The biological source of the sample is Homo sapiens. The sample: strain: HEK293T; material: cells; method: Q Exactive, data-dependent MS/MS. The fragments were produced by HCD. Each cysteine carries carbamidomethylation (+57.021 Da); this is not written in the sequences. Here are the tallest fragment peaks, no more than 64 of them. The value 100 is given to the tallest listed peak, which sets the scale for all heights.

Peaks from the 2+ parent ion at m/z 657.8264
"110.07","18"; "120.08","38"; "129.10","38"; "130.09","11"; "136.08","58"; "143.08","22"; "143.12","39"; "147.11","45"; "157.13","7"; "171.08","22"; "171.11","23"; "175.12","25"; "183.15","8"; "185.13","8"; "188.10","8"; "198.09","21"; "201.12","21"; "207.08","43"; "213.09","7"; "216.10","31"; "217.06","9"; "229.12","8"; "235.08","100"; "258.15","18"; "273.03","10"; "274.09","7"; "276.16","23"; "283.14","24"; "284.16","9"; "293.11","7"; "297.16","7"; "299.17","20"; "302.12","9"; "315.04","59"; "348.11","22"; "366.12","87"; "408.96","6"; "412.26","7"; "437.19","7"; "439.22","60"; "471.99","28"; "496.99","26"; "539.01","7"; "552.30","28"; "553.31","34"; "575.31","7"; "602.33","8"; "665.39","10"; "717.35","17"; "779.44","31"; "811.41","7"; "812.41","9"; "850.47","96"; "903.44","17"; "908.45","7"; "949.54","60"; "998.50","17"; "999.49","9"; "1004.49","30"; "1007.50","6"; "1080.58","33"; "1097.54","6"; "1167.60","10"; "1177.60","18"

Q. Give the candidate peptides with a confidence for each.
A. M[Oxidation]SMVANLLYEK
ID confidence: near certain, 99%

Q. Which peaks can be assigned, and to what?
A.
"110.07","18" none; "120.08","38" none; "129.10","38" y1-H2O; "130.09","11" y1-NH3; "136.08","58" immonium Y; "143.08","22" none; "143.12","39" int VA-CO; "147.11","45" y1; "157.13","7" none; "171.08","22" b2-CH4SO; "171.11","23" int VA; "175.12","25" none; "183.15","8" none; "185.13","8" none; "188.10","8" none; "198.09","21" none; "201.12","21" none; "207.08","43" a2; "213.09","7" none; "216.10","31" none; "217.06","9" b2-H2O; "229.12","8" none; "235.08","100" b2; "258.15","18" y2-H2O; "273.03","10" none; "274.09","7" none; "276.16","23" y2; "283.14","24" none; "284.16","9" none; "293.11","7" int YE; "297.16","7" none; "299.17","20" int ANL; "302.12","9" b3-CH4SO; "315.04","59" none; "348.11","22" b3-H2O; "366.12","87" b3; "408.96","6" none; "412.26","7" int ANLL; "437.19","7" none; "439.22","60" y3; "471.99","28" none; "496.99","26" none; "539.01","7" none; "552.30","28" y4; "553.31","34" none; "575.31","7" none; "602.33","8" none; "665.39","10" y5; "717.35","17" none; "779.44","31" y6; "811.41","7" none; "812.41","9" none; "850.47","96" y7; "903.44","17" none; "908.45","7" none; "949.54","60" y8; "998.50","17" none; "999.49","9" none; "1004.49","30" none; "1007.50","6" none; "1080.58","33" y9; "1097.54","6" none; "1167.60","10" y10; "1177.60","18" none

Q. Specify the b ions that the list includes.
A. b2 and b3.

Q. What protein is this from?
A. Proteasome subunit beta type-3 (PSMB3, P49720), residues 88 to 98.

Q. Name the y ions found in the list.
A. y1, y2, y3, y4, y5, y6, y7, y8, y9 and y10.

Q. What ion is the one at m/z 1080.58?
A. The signal at m/z 1080.58 is annotated y9: the last 9 residues (MVANLLYEK), charge 1+.